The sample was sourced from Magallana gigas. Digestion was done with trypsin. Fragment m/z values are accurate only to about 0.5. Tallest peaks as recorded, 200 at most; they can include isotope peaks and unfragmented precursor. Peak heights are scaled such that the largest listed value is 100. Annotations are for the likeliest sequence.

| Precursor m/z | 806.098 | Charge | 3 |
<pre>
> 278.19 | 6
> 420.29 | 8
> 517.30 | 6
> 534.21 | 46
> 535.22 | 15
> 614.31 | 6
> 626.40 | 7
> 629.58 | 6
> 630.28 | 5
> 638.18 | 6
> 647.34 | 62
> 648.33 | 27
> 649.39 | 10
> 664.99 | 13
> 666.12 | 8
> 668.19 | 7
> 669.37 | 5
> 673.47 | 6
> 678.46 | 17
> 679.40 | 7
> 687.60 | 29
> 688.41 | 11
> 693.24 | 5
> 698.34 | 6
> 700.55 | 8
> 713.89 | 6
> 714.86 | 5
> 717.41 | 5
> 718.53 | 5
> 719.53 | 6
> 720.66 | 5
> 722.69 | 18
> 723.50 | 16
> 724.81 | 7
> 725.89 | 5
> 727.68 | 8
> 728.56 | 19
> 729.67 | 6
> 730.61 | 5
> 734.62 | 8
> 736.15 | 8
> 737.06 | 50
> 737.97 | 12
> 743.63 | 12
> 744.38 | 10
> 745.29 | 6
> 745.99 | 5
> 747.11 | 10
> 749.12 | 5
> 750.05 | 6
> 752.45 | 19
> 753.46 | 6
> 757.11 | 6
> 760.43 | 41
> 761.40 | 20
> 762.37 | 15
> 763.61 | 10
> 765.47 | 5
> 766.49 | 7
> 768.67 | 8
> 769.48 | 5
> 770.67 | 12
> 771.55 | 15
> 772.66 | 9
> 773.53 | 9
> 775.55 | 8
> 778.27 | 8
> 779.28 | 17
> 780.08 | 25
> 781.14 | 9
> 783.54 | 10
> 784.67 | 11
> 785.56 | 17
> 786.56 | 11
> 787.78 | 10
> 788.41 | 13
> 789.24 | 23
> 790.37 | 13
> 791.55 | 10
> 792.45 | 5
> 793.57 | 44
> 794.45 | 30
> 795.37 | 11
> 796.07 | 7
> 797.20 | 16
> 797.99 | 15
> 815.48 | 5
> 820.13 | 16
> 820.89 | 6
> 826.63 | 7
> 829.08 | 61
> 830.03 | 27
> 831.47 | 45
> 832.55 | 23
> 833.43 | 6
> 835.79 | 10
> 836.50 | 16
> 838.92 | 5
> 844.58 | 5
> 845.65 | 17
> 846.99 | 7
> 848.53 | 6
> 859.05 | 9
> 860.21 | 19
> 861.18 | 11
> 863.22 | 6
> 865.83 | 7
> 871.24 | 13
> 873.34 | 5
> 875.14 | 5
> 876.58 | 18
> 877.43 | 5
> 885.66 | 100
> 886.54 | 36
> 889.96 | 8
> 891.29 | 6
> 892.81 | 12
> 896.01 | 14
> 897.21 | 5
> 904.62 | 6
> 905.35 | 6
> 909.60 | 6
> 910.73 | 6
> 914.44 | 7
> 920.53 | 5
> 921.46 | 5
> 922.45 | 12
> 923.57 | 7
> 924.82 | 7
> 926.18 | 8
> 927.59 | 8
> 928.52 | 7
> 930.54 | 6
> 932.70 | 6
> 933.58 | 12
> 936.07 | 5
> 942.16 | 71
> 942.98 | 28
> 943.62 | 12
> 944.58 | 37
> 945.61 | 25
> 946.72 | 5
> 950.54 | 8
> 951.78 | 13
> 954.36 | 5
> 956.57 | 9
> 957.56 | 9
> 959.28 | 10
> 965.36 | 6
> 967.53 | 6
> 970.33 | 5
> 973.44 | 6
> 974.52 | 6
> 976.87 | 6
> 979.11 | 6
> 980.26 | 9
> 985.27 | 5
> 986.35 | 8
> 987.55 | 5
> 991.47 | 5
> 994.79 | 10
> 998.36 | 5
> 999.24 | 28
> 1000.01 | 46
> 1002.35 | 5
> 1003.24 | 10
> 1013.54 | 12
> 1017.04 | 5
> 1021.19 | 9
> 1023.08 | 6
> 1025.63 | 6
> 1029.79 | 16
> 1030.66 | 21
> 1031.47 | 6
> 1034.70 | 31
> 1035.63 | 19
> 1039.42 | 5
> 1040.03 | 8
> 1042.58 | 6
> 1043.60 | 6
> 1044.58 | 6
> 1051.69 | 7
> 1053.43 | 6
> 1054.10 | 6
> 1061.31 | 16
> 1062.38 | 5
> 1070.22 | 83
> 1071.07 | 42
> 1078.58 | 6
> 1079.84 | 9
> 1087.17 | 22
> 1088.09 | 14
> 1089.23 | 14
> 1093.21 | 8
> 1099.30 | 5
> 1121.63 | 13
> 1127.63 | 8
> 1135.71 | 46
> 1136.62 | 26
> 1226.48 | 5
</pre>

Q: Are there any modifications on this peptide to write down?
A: None to report.

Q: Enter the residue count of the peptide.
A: Length: 22 residues.

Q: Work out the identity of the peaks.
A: 278.19 = y2, 420.29 = y4, 534.21 = y5, 647.34 = y6, 760.43 = y7, 831.47 = y8, 944.58 = y9, 950.54 = y17++, 517.30 = b5, 1226.48 = b11, 687.60 = b12++, 737.06 = b13++, 793.57 = b14++, 829.08 = b15++, 885.66 = b16++, 942.16 = b17++, 999.24 = b18++, 1034.70 = b19++, 1070.22 = b20++, 1135.71 = b21++, 535.22 = y5 iso1, 761.40 = y7 iso1, 832.55 = y8 iso1, 945.61 = y9 iso1

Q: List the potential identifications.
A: {"VSQTTMVHQVDFVIALLNAAMK": "secure"}

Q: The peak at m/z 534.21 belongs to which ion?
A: At m/z 534.21: y5, corresponding to the last 5 residues (NAAMK), charge 1+.

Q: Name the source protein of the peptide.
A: Rho GTPase-activating protein 5 (CGI_10028030, K1S493), residues 166 to 187; number of other genes with the same peptide: 1.

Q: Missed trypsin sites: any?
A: It has none.